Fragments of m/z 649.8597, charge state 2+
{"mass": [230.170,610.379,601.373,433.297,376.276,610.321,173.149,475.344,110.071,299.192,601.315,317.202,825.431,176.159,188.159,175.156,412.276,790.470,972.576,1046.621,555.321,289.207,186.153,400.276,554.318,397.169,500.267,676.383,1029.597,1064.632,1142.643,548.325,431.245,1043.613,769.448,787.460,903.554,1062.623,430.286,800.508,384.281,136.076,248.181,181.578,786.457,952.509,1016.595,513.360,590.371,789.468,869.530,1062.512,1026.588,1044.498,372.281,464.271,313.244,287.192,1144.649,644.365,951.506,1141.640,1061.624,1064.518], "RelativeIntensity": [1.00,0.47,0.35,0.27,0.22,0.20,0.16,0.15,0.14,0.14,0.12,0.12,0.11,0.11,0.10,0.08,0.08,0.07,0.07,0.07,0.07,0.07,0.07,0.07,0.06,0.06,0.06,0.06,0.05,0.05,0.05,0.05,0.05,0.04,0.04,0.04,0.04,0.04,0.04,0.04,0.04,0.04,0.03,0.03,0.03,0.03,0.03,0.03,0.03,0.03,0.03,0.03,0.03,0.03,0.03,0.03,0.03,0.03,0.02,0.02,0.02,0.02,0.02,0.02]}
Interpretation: (+229.16)-S(+79.97)IIQDGK(+229.16) [90%]
Modified residues: a TMT 6/10/11-plex tag on the N-terminus, phosphorylation on S1 and a TMT 6/10/11-plex tag on K7 | Formula: C48[13C]8H98N11[15N]2O19P | Theoretical neutral mass: 1297.7049 Da | Precursor mass error: -0.0 ppm | Intensity explained: 30% | Cleavages seen: 6 of 6 | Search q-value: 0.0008 | Organism: Plasmodium falciparum
Ion assignments: 230.170 is tag ion | 376.276 is y1 | 397.169 is b1 | 412.276 is b2-H3PO4 | 433.297 is y2 | 548.325 is y3 | 676.383 is y4 | 789.468 is y5

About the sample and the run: Sample from Plasmodium falciparum 3D7. The sample: strain: 3D7 DiCre PP7-HA:loxP; material: schizonts (saponin-lysed parasite pellet); medium: RPMI 1640 with Albumax II in human erythrocytes; extract: SMOAC phosphopeptide enrichment, basic reversed-phase fractionation; tmt channels: vehicle (DMSO) vs rapamycin-induced PP7 disruption, 5 each; fraction: fraction 4. The proteins were cleaved with trypsin. MS2 spectra: HCD, acquired on Orbitrap Eclipse.